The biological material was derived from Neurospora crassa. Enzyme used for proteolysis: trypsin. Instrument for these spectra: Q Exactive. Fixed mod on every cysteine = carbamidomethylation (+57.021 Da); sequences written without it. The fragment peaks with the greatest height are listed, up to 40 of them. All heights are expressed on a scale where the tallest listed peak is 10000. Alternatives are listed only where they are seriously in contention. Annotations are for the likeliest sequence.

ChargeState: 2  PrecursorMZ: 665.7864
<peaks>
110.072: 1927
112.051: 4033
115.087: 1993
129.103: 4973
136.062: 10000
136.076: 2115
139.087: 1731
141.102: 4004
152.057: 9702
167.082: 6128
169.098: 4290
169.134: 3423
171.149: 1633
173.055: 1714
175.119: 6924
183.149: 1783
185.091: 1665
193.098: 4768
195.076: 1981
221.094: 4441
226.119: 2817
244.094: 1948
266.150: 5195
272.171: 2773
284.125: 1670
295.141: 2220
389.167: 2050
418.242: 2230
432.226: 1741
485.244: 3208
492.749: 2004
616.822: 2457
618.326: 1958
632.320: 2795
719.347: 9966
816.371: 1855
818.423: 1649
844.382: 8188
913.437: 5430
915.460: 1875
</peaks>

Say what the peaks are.
- y1, 175.119
- y4, 418.242
- y6, 618.326
- b2, 221.094
- y8-H3PO4, 816.371
- y9-H3PO4, 913.437
- a2, 193.098
- imm(Y), 136.076

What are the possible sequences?
GYVPS[Phospho]EAEAATR, 0.99